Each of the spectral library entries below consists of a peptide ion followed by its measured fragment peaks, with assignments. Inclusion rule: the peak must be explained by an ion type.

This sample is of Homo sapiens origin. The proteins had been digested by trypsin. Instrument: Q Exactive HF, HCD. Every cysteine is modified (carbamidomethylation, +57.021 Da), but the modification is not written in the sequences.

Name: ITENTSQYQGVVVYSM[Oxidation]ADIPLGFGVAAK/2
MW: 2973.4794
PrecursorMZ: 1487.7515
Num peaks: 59
216.098 30 internal NT
218.150 18 y2
289.187 66 y3
345.141 27 internal TEN
388.255 20 y4
445.277 110 y5
446.187 20 internal TENT
541.260 23 b5-H2O
559.270 40 b5
571.324 50 internal PLGFGV
592.347 42 y6
628.293 28 b6-H2O
646.304 19 b6
649.367 168 y7
756.350 48 b7-H2O
757.341 44 b7-NH3
774.362 53 b7
859.503 999 y9
919.417 43 b8-H2O
920.404 56 b8-NH3
937.427 69 b8
972.589 192 y10
1047.478 31 b9-H2O
1048.463 51 b9-NH3
1065.486 52 b9
1087.627 66 y11
1104.505 27 b10-H2O
1105.491 29 b10-NH3
1122.509 48 b10
1158.656 82 y12
1193.579 21 a11
1203.563 43 b11-H2O
1204.553 60 b11-NH3
1221.576 77 b11
1241.694 25 y13-CH4SO
1302.639 30 b12-H2O
1303.630 48 b12-NH3
1305.688 49 y13
1320.643 61 b12
1328.722 72 y14-CH4SO
1392.721 174 y14
1401.707 19 b13-H2O
1402.705 28 b13-H2O isotope
1419.709 36 b13
1491.789 114 y15-CH4SO
1555.788 257 y15
1590.856 88 y16-CH4SO
1654.856 203 y16
1689.924 92 y17-CH4SO
1753.929 203 y17
1788.991 16 y18-CH4SO
1846.023 72 y19-CH4SO
1853.000 28 y18
1910.025 148 y19
1974.070 23 y20-CH4SO
2021.049 39 y20-NH3
2038.077 54 y20
2137.145 30 y21-CH4SO
2201.152 61 y21
Confidence: confident, 99%

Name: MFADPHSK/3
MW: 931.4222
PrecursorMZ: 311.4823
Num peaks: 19
70.066 311 imm P
74.061 92 y1 2+
84.081 207 imm K-NH3
88.040 23 imm D
104.053 163 imm M
110.072 104 imm H
120.081 999 imm F
129.102 178 y1-H2O
130.087 60 y1-NH3
147.113 94 y1
177.102 20 y3-H2O 2+
234.146 34 y2
234.632 92 y4 2+
251.123 83 a2
279.116 22 b2
371.202 58 y3
450.245 23 y4-H2O
468.257 88 y4
654.331 22 y6
Confidence: fairly confident, 95%

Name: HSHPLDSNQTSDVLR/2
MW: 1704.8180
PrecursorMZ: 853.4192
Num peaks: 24
175.119 195 y1
197.103 52 a2
207.088 41 b2-H2O
225.098 285 b2
235.119 58 internal HP
344.148 164 b3-H2O
362.158 154 b3
387.272 113 y3
672.843 110 y12 2+
687.319 69 b6
690.372 40 y6
732.365 264 y13-H2O 2+
741.368 297 y13 2+
784.880 53 y14 2+
785.385 69 y14 2+ isotope
844.411 221 p-H2O 2+
914.462 28 y8-H2O
932.476 39 y8
1019.515 199 y9
1134.548 132 y10
1247.624 110 y11
1327.646 38 y12-NH3
1344.679 999 y12
1481.742 88 y13
Confidence: confident, 99%